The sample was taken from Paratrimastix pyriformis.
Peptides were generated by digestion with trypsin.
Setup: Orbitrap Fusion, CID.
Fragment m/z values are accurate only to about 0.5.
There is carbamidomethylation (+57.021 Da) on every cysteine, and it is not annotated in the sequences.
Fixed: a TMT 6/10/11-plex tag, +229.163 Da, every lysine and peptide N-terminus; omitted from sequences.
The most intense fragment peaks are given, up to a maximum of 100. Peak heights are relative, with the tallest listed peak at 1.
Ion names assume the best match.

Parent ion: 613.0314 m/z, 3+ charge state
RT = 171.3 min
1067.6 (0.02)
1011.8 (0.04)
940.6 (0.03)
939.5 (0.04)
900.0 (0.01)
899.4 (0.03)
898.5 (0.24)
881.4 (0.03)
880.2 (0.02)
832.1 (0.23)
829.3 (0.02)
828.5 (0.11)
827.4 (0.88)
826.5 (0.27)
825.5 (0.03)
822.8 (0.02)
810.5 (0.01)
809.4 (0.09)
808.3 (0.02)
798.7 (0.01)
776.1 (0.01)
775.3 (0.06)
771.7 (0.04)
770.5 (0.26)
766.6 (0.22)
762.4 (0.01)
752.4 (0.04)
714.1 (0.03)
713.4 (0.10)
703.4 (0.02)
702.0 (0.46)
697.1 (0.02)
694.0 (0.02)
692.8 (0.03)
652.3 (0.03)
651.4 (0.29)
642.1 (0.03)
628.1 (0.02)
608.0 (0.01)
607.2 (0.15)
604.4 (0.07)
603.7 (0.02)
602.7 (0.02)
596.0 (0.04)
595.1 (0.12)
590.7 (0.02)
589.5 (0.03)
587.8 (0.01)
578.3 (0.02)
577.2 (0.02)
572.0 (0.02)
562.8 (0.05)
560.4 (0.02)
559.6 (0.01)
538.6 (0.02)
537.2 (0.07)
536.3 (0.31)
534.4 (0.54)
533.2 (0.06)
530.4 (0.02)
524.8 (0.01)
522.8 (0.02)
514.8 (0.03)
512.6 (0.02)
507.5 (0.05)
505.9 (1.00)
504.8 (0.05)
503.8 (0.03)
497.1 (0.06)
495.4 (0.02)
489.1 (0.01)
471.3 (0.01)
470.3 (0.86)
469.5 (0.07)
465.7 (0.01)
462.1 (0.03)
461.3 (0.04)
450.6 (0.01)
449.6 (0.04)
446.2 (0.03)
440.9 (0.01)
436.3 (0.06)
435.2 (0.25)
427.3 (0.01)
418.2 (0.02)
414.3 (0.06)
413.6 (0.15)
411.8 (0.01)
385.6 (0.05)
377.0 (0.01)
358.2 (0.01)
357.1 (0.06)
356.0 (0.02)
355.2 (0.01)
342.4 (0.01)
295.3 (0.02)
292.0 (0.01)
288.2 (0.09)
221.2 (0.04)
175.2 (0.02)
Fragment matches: 505.9 (b8²⁺); 827.4 (y7); 470.3 (b7²⁺); 534.4 (b9²⁺); 702.0 (b12²⁺); 536.3 (y4); 651.4 (b11²⁺); 826.5 (b6); 770.5 (y6); 435.2 (y3); 898.5 (y8); 832.1 (b14²⁺); 766.6 (b13-H2O²⁺); 828.5 (y7 iso1); 713.4 (b5); 288.2 (y2); 809.4 (y7-H2O); 537.2 (y4 iso1); 414.3 (y7²⁺); 436.3 (y3 iso1); 562.8 (y10²⁺); 939.5 (b7); 752.4 (y6-H2O); 771.7 (y6 iso1); 449.6 (y8²⁺); 940.6 (b7 iso1); 899.4 (y8 iso1); 881.4 (y8-NH3); 175.2 (y1); 810.5 (y7-H2O iso1)
Sequence: LLEGALLAGYATFLR
Posterior probability: 0.99
Other contenders: none
Mods: only the fixed ones
Calculated monoisotopic mass: 1836.0712 Da
Error: +0.6 ppm
Explained intensity: 76%
Bond coverage: 9 of 14
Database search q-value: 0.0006
Source protein: E3 ubiquitin-protein ligase (PAPYR_5673, A0ABQ8UGX6)
Residues: 109-123
Organism: Paratrimastix pyriformis
Order not shown by the fragments: L1-A5, Y10-A11